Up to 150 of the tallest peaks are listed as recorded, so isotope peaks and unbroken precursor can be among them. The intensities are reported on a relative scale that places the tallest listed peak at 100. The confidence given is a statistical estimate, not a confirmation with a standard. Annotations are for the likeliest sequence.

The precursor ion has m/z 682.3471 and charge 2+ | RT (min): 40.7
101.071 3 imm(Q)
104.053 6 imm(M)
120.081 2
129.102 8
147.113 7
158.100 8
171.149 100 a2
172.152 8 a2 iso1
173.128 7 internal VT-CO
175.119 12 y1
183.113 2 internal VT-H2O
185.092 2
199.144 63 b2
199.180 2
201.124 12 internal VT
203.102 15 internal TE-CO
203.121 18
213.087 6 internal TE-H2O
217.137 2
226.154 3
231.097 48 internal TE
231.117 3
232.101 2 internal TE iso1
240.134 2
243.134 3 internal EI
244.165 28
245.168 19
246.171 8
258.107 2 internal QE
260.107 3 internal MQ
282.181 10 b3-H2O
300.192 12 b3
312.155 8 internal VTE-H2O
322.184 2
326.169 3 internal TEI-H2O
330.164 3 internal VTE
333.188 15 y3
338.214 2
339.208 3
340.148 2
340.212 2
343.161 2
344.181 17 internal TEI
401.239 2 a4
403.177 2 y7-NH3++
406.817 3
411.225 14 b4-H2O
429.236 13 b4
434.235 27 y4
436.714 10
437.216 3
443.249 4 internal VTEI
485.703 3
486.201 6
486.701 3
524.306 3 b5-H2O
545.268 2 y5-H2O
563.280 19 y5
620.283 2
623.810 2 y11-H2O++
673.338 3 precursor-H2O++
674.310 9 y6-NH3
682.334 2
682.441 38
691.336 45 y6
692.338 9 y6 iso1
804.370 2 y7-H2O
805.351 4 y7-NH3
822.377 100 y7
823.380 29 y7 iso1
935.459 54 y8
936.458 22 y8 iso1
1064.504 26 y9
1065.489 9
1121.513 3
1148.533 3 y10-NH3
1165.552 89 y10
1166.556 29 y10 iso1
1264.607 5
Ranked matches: {"VVTEIMQETGTR": 0.99}
Mods: none
Molecular formula: C56H98N16O21S
Calculated monoisotopic mass: 1362.6813 Da
Precursor mass error: -1.2 ppm
Matched intensity: 81%

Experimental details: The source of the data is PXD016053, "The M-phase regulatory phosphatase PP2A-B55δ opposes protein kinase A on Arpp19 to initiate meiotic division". Origin (species): Xenopus laevis. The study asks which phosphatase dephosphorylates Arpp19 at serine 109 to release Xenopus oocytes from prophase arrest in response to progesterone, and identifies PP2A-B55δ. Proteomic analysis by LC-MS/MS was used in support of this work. Proteins were proteolysed with trypsin. What were the spectra measured on? Q Exactive Plus.